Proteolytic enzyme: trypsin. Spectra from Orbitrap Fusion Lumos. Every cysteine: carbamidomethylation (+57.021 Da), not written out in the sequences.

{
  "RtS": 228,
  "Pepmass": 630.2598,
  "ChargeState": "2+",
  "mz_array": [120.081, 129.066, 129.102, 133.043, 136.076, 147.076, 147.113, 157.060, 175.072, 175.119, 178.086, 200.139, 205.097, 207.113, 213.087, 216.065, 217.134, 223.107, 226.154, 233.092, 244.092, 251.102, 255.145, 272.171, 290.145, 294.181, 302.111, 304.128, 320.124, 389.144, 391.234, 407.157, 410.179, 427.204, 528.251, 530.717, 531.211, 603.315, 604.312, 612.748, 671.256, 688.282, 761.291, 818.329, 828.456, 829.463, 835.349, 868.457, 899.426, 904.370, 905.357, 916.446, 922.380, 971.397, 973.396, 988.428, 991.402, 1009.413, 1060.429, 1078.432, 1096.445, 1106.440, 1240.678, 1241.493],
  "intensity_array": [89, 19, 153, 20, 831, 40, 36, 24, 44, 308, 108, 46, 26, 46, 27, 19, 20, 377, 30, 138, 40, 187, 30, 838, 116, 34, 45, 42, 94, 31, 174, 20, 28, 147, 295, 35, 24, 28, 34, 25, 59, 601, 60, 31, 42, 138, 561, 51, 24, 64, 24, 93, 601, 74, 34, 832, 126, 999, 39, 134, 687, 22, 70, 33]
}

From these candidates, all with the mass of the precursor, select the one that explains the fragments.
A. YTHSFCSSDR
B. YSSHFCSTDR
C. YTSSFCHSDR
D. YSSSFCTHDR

Select D (YSSSFCTHDR). b and y ion matches: 3 for A, 6 for B, 3 for C and 10 for D.

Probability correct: 99%
Ions assigned:
175.119: y1+
290.145: y2+
427.204: y3+
528.251: y4+
688.282: y5+
835.349: y6+
922.380: y7+
1009.413: y8+
1096.445: y9+
251.102: b2+
410.179: y3-NH3+
671.256: y5-NH3+
818.329: y6-NH3+
904.370: y7-H2O+
905.357: y7-NH3+
991.402: y8-H2O+
1078.432: y9-H2O+
233.092: b2-H2O+
320.124: b3-H2O+
407.157: b4-H2O+
223.107: a2+
147.076: int SS-CO
157.060: int SS-H2O
175.072: int SS
120.081: immonium F
133.043: immonium C(cam)
136.076: immonium Y